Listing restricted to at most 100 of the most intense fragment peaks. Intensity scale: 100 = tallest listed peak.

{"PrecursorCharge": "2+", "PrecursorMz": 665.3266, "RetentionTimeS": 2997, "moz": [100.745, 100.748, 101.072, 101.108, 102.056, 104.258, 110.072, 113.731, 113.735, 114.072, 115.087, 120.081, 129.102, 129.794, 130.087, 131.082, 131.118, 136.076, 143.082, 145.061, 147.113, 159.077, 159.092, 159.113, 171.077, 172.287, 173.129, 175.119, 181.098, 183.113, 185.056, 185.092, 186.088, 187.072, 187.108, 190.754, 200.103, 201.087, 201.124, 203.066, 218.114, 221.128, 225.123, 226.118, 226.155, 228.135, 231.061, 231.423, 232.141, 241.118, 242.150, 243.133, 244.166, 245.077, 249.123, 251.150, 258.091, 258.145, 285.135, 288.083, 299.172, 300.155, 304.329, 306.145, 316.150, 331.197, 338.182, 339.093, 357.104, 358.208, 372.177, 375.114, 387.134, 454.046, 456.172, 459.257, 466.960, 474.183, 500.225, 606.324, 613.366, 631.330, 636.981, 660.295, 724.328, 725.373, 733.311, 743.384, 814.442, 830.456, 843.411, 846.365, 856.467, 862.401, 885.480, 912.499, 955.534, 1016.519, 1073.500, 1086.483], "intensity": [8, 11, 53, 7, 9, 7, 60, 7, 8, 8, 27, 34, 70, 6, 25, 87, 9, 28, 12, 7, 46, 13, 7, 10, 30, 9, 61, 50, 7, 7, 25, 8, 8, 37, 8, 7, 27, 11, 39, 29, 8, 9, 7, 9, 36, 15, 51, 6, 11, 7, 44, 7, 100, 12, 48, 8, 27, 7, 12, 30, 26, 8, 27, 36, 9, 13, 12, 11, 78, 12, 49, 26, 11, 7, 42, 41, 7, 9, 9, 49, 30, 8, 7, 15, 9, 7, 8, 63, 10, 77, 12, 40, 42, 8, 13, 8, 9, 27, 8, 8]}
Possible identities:
1. DDGSVIHFTNPK	confident, 99%
Elemental formula: C58H88N16O20; Theoretical neutral mass: 1328.6361 Da; Precursor mass error: +1.9 ppm; Share of listed intensity explained: 40%; Precursor neutral mass: 1328.639 Da
Identified fragments: 244.166 is y2+ | 357.104 is b4-H2O+ | 129.102 is y1-H2O+ | 743.384 is y6+ | 110.072 is imm H | 231.061 is b2+ | 606.324 is y5+ | 147.113 is y1+ | 456.172 is b5-H2O+ | 856.467 is y7+ | 459.257 is y4+ | 226.155 is y2-H2O+ | 120.081 is imm F | 288.083 is b3+ | 203.066 is a2+ | 375.114 is b4+ | 130.087 is y1-NH3+ | 358.208 is y3+ | 955.534 is y8+ | 474.183 is b5+ | 724.328 is b7+ | 500.225 is int HFTN | 1086.483 is b10+ | 101.108 is imm K | 725.373 is y6-H2O+

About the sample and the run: For digestion, trypsin was used. The mass spectrometer was Q Exactive.